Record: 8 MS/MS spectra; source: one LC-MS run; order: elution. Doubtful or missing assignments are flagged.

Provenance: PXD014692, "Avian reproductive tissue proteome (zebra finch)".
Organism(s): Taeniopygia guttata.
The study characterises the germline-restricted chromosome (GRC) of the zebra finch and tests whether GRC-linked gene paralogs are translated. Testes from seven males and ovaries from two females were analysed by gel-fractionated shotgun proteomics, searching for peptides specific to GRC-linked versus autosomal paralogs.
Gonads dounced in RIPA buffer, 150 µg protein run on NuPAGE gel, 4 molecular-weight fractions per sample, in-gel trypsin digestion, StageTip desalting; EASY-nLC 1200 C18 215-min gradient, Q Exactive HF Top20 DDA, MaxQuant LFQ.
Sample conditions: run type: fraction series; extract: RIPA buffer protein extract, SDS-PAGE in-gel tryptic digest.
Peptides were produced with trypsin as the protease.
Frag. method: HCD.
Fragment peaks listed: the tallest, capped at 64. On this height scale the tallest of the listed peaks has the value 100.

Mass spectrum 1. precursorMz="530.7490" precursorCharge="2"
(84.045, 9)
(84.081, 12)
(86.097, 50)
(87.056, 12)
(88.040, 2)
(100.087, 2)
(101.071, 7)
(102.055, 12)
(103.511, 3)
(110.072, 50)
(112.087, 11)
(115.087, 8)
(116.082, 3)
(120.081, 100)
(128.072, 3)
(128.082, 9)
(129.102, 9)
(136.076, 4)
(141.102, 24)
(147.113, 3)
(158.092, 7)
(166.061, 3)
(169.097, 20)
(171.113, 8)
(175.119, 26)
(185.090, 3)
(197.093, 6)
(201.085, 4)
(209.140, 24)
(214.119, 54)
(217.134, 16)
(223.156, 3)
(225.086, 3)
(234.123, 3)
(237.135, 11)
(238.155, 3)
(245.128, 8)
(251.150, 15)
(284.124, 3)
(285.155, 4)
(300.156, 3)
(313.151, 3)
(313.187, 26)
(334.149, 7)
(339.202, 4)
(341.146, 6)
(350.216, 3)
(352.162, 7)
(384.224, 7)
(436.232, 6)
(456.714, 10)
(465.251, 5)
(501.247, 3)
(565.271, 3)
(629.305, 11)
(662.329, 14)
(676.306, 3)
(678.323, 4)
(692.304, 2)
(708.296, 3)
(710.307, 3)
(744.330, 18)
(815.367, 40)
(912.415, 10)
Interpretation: FPADQYYR with an M+1 precursor
Estimated confidence: 99%
Assigned peaks: 84.045 = imm(Q-NH3) | 88.040 = imm(D) | 101.071 = imm(Q) | 112.087 = imm(R-NH3) | 120.081 = imm(F) | 136.076 = imm(Y) | 158.092 = y1-NH3 | 175.119 = y1 | 217.134 = a2 | 245.128 = b2 | 284.124 = int PAD | 456.714 = y7^2 | 501.247 = y3 | 629.305 = y4 | 744.330 = y5 | 815.367 = y6 | 912.415 = y7

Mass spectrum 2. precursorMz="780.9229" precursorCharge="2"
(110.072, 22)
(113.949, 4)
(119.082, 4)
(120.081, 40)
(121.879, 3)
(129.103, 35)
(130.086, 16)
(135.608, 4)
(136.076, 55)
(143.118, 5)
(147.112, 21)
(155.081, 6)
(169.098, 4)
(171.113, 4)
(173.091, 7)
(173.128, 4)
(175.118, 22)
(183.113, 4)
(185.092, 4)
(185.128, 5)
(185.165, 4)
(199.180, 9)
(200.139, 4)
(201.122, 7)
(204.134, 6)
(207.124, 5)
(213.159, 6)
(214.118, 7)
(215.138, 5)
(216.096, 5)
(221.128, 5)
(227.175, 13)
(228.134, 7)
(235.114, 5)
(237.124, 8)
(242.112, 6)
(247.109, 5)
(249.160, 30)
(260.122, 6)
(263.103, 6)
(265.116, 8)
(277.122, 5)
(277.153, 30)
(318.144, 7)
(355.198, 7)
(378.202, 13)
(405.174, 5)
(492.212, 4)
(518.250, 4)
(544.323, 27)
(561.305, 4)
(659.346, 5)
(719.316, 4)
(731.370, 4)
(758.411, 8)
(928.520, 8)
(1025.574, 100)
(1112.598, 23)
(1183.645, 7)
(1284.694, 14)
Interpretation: LYTASPGLVN(+0.98)GLQAR
Estimated confidence: 98%
Assigned peaks: 136.076 = imm(Y) | 143.118 = int GL-CO | 155.081 = int PG | 171.113 = int GL | 173.091 = int TA | 175.118 = y1 | 185.092 = int SP | 185.165 = int LV-CO | 213.159 = int LV | 237.124 = int YT-CO | 242.112 = int SPG | 247.109 = int YT-H2O | 249.160 = a2 | 260.122 = int TAS | 265.116 = int YT | 277.153 = b2 | 355.198 = int SPGL | 378.202 = b3 | 544.323 = y5 | 659.346 = y6 | 758.411 = y7 | 928.520 = y9 | 1025.574 = y10 | 1112.598 = y11 | 1183.645 = y12 | 1284.694 = y13

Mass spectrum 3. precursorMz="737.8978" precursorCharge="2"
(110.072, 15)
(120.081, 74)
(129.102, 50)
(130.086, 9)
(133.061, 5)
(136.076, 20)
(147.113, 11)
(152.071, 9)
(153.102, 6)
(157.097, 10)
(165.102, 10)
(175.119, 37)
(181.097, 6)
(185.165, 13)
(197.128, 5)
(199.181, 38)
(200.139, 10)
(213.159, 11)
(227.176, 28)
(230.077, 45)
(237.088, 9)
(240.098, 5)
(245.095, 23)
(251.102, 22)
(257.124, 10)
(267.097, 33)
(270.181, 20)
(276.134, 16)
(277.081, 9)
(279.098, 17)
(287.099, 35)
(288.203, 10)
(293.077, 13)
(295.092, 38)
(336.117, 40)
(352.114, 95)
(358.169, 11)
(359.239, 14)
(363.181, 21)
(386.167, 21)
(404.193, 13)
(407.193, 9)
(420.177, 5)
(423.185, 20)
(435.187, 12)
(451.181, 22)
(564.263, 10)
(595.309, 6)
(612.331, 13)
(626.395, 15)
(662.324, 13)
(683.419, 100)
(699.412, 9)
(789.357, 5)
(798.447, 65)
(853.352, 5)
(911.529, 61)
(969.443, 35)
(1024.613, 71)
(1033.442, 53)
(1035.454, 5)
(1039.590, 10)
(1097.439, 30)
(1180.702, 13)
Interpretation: none found

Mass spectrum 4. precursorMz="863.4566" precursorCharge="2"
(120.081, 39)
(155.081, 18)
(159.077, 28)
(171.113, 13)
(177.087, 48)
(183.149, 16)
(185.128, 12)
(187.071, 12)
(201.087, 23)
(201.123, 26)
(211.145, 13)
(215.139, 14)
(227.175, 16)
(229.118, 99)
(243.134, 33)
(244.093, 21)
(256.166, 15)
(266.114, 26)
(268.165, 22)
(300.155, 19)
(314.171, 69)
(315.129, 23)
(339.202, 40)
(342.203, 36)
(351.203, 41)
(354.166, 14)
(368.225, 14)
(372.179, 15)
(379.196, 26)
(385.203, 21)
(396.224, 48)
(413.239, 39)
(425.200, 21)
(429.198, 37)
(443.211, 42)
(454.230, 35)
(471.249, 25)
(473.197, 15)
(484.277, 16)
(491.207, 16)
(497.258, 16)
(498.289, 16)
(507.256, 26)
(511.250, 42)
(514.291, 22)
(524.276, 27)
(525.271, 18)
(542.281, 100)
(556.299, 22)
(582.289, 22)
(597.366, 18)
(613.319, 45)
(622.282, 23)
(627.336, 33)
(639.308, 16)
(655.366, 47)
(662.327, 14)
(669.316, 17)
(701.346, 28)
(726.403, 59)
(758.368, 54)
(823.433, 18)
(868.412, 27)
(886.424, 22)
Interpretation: VEIEAIAIQGPLQDASA with an M+1 precursor
Estimated confidence: 99%
Assigned peaks: 159.077 = y2-H2O | 177.087 = y2 | 201.123 = a2 | 229.118 = b2 | 256.166 = int AIA | 268.165 = int GPL | 314.171 = int IEA | 315.129 = int QDA | 339.202 = int PLQ | 342.203 = b3 | 354.166 = int EIE-H2O | 372.179 = int EIE | 396.224 = int IQGP | 443.211 = int EIEA | 454.230 = int PLQD | 471.249 = b4 | 473.197 = y5-H2O | 491.207 = y5 | 524.276 = b5-H2O | 542.281 = b5 | 655.366 = b6 | 701.346 = y7 | 726.403 = b7 | 758.368 = y8 | 868.412 = y9-H2O | 886.424 = y9

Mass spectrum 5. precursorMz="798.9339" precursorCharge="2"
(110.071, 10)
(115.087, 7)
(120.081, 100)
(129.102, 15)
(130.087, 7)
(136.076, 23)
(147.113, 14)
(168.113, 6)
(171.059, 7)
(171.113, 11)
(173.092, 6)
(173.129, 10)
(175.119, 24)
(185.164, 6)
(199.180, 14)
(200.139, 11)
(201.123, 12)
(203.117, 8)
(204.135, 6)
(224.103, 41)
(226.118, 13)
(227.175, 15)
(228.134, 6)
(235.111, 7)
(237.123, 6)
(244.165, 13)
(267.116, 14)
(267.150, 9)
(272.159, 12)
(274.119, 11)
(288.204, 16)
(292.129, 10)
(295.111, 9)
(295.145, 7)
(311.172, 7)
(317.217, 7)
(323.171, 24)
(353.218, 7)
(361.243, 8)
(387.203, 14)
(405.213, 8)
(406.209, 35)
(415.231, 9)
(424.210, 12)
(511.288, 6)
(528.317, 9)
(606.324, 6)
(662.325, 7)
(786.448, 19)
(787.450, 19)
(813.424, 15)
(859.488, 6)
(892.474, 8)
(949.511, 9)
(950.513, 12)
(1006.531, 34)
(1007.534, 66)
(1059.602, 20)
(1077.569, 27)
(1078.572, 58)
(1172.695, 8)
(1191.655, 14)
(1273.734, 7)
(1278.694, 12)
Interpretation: LGFSLAGYGNVVELR with an M+2 precursor
Estimated confidence: 99%
Assigned peaks: 120.081 = imm(F) | 136.076 = imm(Y) | 171.113 = b2 | 175.119 = y1 | 272.159 = int SLA | 274.119 = int GFS-H2O | 288.204 = y2 | 292.129 = int GFS | 387.203 = b4-H2O | 405.213 = b4 | 786.448 = y7 | 787.450 = y7 iso1 | 949.511 = y8 | 950.513 = y8 iso1 | 1006.531 = y9 | 1007.534 = y9 iso1 | 1077.569 = y10 | 1078.572 = y10 iso1

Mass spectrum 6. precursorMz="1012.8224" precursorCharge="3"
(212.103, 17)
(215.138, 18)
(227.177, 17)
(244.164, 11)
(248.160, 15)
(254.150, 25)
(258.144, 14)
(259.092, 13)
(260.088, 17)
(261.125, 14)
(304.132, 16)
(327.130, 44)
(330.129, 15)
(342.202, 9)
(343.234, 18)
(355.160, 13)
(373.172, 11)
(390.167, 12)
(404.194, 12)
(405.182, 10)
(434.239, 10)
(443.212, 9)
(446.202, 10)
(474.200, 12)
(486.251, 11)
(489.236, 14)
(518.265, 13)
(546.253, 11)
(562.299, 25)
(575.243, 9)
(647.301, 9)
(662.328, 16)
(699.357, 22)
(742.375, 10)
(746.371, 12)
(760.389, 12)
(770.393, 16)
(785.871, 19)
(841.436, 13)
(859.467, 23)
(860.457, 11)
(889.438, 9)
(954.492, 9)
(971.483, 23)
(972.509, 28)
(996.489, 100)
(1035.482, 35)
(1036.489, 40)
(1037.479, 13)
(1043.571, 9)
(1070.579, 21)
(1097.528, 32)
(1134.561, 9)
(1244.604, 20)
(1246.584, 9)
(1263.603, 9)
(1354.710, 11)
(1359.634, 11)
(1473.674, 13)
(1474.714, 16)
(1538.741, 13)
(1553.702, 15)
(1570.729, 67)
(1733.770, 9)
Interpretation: LTGVM(+15.99)LEVIAEEYPNDFTPEAHGAWTK with an M+2 precursor
Estimated confidence: 99%
Assigned peaks: 212.103 = int PN | 215.138 = b2 | 244.164 = a3 | 248.160 = y2 | 254.150 = b3-H2O | 258.144 = int TGV | 259.092 = int EE | 261.125 = int M(+15.99)L | 304.132 = int GVM(+15.99) | 327.130 = int PND | 330.129 = int AEE | 342.202 = int LEV | 390.167 = int M(+15.99)LE | 405.182 = int TGVM(+15.99) | 434.239 = y3 | 443.212 = int IAEE | 474.200 = int PNDF | 489.236 = int VM(+15.99)LE | 518.265 = b5 | 562.299 = y5 | 575.243 = int PNDFT | 699.357 = y6 | 742.375 = b7-H2O | 760.389 = b7 | 770.393 = y7 | 785.871 = y14^2 | 859.467 = b8 | 996.489 = y9 | 1043.571 = b10 | 1097.528 = y10 | 1244.604 = y11 | 1359.634 = y12 | 1473.674 = y13 | 1553.702 = y14-NH3 | 1570.729 = y14 | 1733.770 = y15

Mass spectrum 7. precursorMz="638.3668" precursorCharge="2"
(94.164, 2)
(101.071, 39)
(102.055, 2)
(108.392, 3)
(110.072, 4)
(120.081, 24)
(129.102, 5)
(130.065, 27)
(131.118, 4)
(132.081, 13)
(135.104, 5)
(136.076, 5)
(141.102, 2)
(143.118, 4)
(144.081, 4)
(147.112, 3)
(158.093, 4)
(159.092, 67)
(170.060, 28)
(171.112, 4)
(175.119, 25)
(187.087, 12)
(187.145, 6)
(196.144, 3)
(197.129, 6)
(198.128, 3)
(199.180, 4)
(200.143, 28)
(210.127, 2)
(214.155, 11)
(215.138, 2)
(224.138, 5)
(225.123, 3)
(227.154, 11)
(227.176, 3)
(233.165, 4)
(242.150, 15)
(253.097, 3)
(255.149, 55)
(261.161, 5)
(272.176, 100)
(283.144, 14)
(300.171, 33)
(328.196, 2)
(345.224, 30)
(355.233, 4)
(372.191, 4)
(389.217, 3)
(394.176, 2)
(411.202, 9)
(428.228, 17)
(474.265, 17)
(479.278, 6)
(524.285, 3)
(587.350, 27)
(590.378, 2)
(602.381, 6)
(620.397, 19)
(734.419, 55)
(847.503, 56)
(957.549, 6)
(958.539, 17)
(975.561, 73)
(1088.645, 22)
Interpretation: WLQLFLEGLR with an M+1 precursor
Estimated confidence: 99%
Assigned peaks: 101.071 = imm(Q) | 102.055 = imm(E) | 120.081 = imm(F) | 143.118 = int GL-CO | 158.093 = y1-NH3 | 159.092 = imm(W) | 171.112 = int GL | 175.119 = y1 | 214.155 = int LQ-CO | 233.165 = int LF-CO | 242.150 = int LQ | 261.161 = int LF | 272.176 = a2 | 300.171 = b2 | 328.196 = y3-NH3 | 345.224 = y3 | 355.233 = int LQL | 389.217 = int QLF | 411.202 = b3-NH3 | 428.228 = b3 | 474.265 = y4 | 479.278 = y8-H2O^2 | 524.285 = b4-NH3 | 587.350 = y5 | 734.419 = y6 | 847.503 = y7 | 957.549 = y8-H2O | 958.539 = y8-NH3 | 975.561 = y8 | 1088.645 = y9

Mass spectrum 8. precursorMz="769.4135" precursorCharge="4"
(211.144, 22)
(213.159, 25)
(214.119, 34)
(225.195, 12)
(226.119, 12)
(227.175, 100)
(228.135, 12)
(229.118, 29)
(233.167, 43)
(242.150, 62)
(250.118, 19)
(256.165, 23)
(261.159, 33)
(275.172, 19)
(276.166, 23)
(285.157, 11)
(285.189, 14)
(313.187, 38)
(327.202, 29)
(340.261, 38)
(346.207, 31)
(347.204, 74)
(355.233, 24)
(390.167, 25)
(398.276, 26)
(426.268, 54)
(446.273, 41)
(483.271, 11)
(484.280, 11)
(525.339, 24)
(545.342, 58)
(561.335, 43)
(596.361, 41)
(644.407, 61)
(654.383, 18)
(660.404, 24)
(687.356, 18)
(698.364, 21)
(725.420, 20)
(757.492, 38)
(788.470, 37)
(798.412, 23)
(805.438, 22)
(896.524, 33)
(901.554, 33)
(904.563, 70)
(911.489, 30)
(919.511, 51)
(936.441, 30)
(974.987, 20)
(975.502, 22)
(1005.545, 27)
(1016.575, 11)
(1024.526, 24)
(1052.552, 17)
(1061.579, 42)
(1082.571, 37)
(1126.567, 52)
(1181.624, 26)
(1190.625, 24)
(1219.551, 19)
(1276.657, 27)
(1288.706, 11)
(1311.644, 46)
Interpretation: none found